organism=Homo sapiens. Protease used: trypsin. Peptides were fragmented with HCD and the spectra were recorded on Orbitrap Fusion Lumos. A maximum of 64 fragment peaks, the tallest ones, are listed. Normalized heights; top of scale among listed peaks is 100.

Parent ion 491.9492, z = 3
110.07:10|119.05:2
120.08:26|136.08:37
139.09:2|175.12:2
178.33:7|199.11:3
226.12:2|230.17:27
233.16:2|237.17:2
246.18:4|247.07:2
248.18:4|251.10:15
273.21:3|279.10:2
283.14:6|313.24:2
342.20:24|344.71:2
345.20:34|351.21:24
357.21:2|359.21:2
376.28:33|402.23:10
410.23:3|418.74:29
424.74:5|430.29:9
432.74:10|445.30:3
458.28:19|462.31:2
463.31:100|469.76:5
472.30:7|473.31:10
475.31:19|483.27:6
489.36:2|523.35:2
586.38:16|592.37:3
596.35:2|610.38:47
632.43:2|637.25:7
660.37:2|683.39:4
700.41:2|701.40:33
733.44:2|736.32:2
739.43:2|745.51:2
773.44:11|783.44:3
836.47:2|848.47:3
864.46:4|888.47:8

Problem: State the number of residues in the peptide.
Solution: It contains 8 residues.

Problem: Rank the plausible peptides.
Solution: DLK(tmt)DYFSK(tmt)
ID confidence: 99%
Competing matches: none

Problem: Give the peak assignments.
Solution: 120.08 is Imm-F, 136.08 is Imm-Y, 230.17 is tag ion, 251.10 is int DY-CO, 279.10 is int DY, 342.20 is b4-H2O++, 351.21 is b4++, 376.28 is y1, 432.74 is b5++, 445.30 is y2-H2O, 463.31 is y2, 586.38 is b3, 592.37 is y3-H2O, 610.38 is y3, 683.39 is b4-H2O, 701.40 is b4, 773.44 is y4, 836.47 is a5, 864.46 is b5, 888.47 is y5